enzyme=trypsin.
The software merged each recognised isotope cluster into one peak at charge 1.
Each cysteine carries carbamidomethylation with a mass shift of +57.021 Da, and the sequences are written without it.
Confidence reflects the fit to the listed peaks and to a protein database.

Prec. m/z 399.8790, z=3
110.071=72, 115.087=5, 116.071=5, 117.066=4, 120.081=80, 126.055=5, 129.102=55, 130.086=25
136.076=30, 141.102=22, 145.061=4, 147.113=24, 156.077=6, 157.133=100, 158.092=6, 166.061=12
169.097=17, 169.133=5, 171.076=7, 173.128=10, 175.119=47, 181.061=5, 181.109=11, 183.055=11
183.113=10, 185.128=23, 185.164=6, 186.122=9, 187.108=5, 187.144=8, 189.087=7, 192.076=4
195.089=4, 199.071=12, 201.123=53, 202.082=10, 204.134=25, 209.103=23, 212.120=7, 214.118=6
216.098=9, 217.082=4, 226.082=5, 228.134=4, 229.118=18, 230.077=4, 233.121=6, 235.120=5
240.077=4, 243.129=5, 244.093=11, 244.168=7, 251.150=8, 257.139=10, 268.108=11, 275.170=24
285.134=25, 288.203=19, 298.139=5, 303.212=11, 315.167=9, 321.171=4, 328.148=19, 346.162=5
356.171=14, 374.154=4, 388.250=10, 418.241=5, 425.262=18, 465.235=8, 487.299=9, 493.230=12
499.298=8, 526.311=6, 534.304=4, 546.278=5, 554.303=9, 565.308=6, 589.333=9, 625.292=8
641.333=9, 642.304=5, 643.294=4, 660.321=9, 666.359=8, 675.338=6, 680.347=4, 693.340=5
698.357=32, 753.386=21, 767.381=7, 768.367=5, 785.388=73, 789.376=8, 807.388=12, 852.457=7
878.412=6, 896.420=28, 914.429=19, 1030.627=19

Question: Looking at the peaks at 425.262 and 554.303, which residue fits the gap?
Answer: The spacing comes out at 129.041. That corresponds to glutamate (E), residue mass 129.043.

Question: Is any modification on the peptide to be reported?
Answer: No, none.

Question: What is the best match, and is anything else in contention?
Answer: AIVESGSEHLR
Confidence: almost certain

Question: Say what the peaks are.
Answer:
y1 175.119
y2 288.203
y3 425.262
y4 554.303
y5 641.333
y5^2 321.171
y6 698.357
y7 785.388
y8 914.429
b2 185.128
y1-NH3 158.092
y6-H2O 680.347
y7-H2O 767.381
y7-NH3 768.367
y8-H2O 896.420
a2 157.133
imm(H) 110.071

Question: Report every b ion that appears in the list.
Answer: b2.